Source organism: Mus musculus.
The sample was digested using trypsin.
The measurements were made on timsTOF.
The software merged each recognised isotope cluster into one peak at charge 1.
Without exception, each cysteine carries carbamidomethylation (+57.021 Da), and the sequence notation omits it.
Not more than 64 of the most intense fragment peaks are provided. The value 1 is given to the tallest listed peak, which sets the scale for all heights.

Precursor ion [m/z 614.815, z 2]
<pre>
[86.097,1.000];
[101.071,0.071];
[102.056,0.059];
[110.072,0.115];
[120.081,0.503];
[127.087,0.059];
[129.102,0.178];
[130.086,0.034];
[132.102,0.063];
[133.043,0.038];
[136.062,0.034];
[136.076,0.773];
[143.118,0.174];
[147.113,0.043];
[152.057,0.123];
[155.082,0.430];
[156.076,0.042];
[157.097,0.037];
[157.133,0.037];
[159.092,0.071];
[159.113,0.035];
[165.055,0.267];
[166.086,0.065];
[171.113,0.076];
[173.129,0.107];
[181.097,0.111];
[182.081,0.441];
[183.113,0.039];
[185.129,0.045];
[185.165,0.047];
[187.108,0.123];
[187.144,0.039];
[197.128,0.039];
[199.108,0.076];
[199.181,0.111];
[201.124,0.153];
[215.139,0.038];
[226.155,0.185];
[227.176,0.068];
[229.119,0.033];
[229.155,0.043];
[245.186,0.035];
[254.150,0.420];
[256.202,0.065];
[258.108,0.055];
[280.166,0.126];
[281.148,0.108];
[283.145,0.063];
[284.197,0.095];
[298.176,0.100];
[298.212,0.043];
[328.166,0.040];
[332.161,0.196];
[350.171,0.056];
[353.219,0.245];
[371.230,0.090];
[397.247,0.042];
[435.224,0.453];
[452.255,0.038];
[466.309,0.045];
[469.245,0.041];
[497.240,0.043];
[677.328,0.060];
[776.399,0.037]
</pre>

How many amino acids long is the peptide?
Peptide length = 11 residues.

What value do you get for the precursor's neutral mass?
The m/z less the proton mass (1.00728), all multiplied by 2, is 1227.615 Da.

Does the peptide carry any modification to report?
No, nothing to report.

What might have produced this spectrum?
* VSYFPTVPGVY [confident, 99%]

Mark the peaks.
  182.081 y1+
  281.148 y2+
  435.224 y4+
  187.108 b2+
  350.171 b3+
  497.240 b4+
  332.161 b3-H2O+
  677.328 b6-H2O+
  776.399 b7-H2O+
  159.113 a2+
  469.245 a4+
  254.150 internal VPG
  280.166 internal PTV-H2O
  298.176 internal PTV
  353.219 internal VPGV
  120.081 imm. F
  136.076 imm. Y

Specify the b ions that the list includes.
b2, b3 and b4.